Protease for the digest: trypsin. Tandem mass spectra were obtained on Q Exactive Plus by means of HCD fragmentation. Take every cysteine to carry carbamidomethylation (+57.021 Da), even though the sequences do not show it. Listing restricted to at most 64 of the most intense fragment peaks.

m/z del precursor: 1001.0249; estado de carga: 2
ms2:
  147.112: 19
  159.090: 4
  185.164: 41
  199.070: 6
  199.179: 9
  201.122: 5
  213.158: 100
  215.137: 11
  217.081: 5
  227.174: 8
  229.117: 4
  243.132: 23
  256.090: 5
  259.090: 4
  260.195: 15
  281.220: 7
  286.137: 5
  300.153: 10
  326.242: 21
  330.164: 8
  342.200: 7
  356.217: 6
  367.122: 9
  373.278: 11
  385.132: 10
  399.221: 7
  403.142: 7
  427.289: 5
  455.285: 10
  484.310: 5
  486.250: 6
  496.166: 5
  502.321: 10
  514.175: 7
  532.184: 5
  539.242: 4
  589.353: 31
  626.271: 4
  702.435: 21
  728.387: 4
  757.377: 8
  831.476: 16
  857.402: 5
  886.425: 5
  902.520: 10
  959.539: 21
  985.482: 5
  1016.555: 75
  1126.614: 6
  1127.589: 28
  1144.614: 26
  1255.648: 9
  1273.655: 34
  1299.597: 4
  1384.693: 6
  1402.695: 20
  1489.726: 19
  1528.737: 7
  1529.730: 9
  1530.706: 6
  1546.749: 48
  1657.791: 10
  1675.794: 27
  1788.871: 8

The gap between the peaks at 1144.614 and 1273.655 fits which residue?
They sit 129.041 apart, and that matches glutamate (E) (residue mass 129.043).

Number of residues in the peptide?
It has 19 residues.

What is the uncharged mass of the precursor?
The value is 2000.035 Da, the product of (m/z − 1.00728) and 2.

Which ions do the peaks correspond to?
* 147.112 = y1 +K
* 260.195 = y2 +I
* 373.278 = y3 +L
* 502.321 = y4 +E
* 589.353 = y5 +S
* 702.435 = y6 +L
* 831.476 = y7 +E
* 902.520 = y8 +A
* 959.539 = y9 +G
* 1016.555 = y10 +G
* 1144.614 = y11 +Q
* 1273.655 = y12 +E
* 1402.695 = y13 +E
* 1489.726 = y14 +S
* 1546.749 = y15 +G
* 1675.794 = y16 +E
* 1788.871 = y17 +I
* 213.158 = b2 +VL
* 326.242 = b3 +I
* 455.285 = b4 +E
* 985.482 = b9
* 1299.597 = b13
* 484.310 = y4-H2O
* 1127.589 = y11-NH3
* 1255.648 = y12-H2O
* 1384.693 = y13-H2O
* 1528.737 = y15-H2O
* 1529.730 = y15-NH3
* 1657.791 = y16-H2O
* 886.425 = y17-NH3 2+
* 185.164 = a2
* 427.289 = a4
* 199.070 = internal-SE-H2O
* 199.179 = internal-LI-CO
* 201.122 = internal-LS
* 215.137 = internal-IE-CO
* 217.081 = internal-SE
* 227.174 = internal-LI
* 243.132 = internal-IE
* 259.090 = internal-EE
* 300.153 = internal-IEG
* 330.164 = internal-ELS
* 356.217 = internal-LIE
* 403.142 = internal-EGSE

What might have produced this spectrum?
1) VLIEGSEEQGGAELSELIK [99%]

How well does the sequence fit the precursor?
Referenced to the computed m/z of 1001.0230, the error is +1.9 ppm.

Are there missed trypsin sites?
It has none.

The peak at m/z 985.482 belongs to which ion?
The ion observed at m/z 985.482 is b9. It represents the first 9 residues (VLIEGSEEQ), charge 1+.

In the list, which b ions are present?
b2, b3, b4, b9 and b13.